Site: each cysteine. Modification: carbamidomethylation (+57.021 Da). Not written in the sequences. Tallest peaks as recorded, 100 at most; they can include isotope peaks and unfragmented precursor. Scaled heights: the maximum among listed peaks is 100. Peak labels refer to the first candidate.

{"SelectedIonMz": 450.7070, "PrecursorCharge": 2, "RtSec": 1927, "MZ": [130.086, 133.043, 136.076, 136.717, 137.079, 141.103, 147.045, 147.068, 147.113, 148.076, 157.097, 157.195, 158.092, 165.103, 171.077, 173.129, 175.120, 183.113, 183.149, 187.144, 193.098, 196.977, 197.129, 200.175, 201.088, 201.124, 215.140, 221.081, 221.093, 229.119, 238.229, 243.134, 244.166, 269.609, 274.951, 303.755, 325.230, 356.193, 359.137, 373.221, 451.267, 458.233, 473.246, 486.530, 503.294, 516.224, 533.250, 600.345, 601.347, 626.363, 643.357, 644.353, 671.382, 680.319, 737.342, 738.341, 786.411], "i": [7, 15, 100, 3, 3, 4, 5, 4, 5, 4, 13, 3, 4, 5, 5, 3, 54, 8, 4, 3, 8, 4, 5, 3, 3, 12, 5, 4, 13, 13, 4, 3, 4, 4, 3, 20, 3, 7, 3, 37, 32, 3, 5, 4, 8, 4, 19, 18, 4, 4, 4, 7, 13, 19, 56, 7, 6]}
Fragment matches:
175.12	y1 +R
373.22	y3 +PT
533.25	y4 +C
680.32	y5 +F
737.34	y6 +G
221.09	b2 +YG
158.09	y1-NH3
356.19	y3-NH3
516.22	y4-NH3
193.10	a2
359.14	internal CPT
133.04	imm(C(cam))
136.08	imm(Y)
137.08	imm(Y) M+1
738.34	y6 M+1
Ranked matches:
1. YGFCPTR | 0.99
Mods: only the fixed ones
Chemical formula: C40H57N11O11S
Monoisotopic mass: 899.3960 Da
Intensity explained: 56%
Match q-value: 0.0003
Precursor neutral mass: 899.399 Da
Residues the ladder does not order: P5-T6

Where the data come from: Organism of origin: Equus caballus. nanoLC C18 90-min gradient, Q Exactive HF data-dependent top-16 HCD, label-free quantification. The sample: material: dental pulp of cheek tooth; extract: guanidine hydrochloride extract. The peptides result from digestion with trypsin. Instrument: Q Exactive HF.